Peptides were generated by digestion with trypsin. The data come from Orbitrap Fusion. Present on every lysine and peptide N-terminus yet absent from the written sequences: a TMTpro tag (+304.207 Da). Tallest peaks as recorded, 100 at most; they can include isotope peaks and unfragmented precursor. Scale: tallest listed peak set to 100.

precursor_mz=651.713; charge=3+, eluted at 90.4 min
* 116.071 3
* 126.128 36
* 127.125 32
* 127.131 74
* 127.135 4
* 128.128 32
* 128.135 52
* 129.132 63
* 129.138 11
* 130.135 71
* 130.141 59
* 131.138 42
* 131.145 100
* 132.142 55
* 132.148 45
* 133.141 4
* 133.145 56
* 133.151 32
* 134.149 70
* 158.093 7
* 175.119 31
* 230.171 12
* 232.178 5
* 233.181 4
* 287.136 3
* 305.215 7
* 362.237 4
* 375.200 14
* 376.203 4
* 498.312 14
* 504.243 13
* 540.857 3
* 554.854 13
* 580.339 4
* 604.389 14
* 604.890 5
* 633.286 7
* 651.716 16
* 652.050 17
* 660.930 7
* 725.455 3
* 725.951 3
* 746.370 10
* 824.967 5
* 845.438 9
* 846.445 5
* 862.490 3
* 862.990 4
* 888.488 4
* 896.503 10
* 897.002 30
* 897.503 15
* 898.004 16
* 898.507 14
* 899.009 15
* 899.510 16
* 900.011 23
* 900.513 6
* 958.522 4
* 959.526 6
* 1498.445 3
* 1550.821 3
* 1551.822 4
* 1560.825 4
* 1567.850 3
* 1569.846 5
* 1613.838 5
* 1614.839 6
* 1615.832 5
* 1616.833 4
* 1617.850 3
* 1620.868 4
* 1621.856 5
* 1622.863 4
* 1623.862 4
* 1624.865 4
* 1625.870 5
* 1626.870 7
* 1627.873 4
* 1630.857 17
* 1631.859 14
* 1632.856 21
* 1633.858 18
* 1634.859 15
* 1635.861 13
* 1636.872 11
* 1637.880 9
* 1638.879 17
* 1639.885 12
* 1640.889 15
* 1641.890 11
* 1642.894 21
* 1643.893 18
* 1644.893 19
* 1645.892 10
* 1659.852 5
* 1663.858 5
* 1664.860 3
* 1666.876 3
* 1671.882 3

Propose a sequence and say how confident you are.
GSNKLVIEEAER
Confidence: near certain

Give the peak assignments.
175.119 is y1; 375.200 is y3; 504.243 is y4; 633.286 is y5; 746.370 is y6; 845.438 is y7; 958.522 is y8; 362.237 is b1; 498.312 is b4^2+; 554.854 is b5^2+; 604.389 is b6^2+; 660.930 is b7^2+; 725.455 is b8^2+; 158.093 is y1-17; 287.136 is y2-17; 651.716 is p^3+; 305.215 is cleaved tag; 126.128 is reporter ion; 127.125 is reporter ion; 127.131 is reporter ion; 127.135 is reporter ion; 128.128 is reporter ion; 128.135 is reporter ion; 129.132 is reporter ion; 129.138 is reporter ion; 130.135 is reporter ion; 130.141 is reporter ion; 131.138 is reporter ion; 131.145 is reporter ion; 132.142 is reporter ion; 132.148 is reporter ion; 133.141 is reporter ion; 133.145 is reporter ion; 133.151 is reporter ion; 134.149 is reporter ion; 376.203 is y3 isotope; 604.890 is b6^2+ isotope; 652.050 is p^3+ isotope; 725.951 is b8^2+ isotope; 846.445 is y7 isotope